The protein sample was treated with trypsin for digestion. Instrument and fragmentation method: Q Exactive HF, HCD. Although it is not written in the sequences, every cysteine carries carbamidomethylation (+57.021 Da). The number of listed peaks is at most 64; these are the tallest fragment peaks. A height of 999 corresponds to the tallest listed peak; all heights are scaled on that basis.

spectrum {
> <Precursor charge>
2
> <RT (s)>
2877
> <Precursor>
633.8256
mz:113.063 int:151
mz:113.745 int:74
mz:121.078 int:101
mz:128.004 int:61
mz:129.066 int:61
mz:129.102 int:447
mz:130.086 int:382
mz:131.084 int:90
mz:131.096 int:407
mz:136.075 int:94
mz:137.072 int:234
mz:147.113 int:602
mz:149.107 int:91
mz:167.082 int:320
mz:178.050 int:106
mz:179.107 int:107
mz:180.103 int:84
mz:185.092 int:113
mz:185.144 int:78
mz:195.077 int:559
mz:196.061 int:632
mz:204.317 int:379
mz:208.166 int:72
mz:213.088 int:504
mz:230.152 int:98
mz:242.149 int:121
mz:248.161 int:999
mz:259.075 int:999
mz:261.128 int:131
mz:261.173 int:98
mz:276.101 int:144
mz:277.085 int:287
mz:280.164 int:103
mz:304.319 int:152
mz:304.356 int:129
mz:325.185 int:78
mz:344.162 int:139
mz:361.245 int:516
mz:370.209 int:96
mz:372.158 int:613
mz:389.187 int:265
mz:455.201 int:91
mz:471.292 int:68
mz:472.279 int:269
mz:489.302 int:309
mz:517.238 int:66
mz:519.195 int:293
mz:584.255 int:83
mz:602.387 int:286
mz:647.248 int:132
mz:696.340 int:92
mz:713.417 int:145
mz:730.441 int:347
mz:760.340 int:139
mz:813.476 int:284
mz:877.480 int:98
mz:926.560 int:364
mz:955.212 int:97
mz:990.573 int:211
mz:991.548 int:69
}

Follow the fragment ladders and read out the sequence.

With a charge of 2+, the precursor at m/z 633.8256 amounts to 1265.637 Da as a neutral molecule.

y ladder (C-terminus first), start = water + proton (19.018):
y1 147.113: +128.095 = K
y2 248.161: +101.048 = T
y3 361.245: +113.084 = L/I
y4 489.302: +128.057 = Q
y5 602.387: +113.085 = L/I
y6 730.441: +128.054 = Q
y7 877.480: +147.039 = M(+15.99)
y8 990.573: +113.093 = L/I
From the final y ion to the full peptide (MH+): 276.07 = a gap, perhaps E + M(+15.99)

What the steps support is <gap 276.07>LM[Oxidation]QLQLTK; they leave the rest open. Read L as L or I.

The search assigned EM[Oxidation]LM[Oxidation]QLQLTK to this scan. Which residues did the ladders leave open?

276.07: EM[Oxidation], 276.078 by calculation
The peptide's calculated mass is 1265.636 Da.

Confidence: 0.99
Assigned peaks:
* 129.102 = y1-18
* 130.086 = y1-17
* 147.113 = y1
* 213.088 = b2-64
* 230.152 = y2-18
* 242.149 = int. QL
* 248.161 = y2
* 259.075 = b2-18
* 261.128 = int. M[Oxidation]L
* 276.101 = int. M[Oxidation]Q
* 277.085 = b2
* 361.245 = y3
* 370.209 = int. QLQ
* 372.158 = b3-18
* 389.187 = int. LM[Oxidation]Q
* 471.292 = y4-18
* 472.279 = y4-17
* 489.302 = y4
* 519.195 = b4-18
* 602.387 = y5
* 647.248 = b5-18
* 713.417 = y6-17
* 730.441 = y6
* 760.340 = b6-18
* 877.480 = y7
* 990.573 = y8